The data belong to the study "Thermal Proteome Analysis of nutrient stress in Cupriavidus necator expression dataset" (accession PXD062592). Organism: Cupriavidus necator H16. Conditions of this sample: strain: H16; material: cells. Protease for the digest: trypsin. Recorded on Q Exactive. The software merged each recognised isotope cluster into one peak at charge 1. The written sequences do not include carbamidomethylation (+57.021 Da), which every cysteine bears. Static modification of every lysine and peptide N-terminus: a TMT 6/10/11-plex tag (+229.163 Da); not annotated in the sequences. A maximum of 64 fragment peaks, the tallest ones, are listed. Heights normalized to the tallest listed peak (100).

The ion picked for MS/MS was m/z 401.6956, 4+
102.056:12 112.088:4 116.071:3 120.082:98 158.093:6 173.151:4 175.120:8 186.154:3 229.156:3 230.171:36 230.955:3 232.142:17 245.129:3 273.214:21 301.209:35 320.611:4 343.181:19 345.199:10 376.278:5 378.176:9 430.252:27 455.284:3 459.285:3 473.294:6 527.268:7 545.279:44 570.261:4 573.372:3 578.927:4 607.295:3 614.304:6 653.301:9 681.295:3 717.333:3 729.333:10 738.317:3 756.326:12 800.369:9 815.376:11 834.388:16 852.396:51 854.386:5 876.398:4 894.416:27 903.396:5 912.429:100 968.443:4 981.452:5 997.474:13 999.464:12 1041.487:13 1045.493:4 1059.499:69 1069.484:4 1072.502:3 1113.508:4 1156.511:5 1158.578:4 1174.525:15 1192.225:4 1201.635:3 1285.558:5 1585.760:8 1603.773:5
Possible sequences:
- AEDFPFVLGEGR with a calcium ion in place of two protons (+37.947 Da) (unlocalised) - 90%
Protein: Trigger factor (tig, Q0KBK5)
Precursor neutral mass: 1602.753 Da
Peak labels: y1 175.12, y2 232.14, y7 815.38, y8 912.43, y9 1059.50, y10 1174.53, b1 301.21, b2 430.25, b3 545.28, y1-NH3 158.09, y8-H2O 894.42, y9-H2O 1041.49, y10-H2O 1156.51, y11-H2O 1285.56, b3-H2O 527.27, a1 273.21, precursor 1603.77, internal-FP 245.13, internal-PFVLGE(ca) 681.30, imm. E 102.06, imm. R-NH3 112.09, imm. F 120.08, tag ion 230.17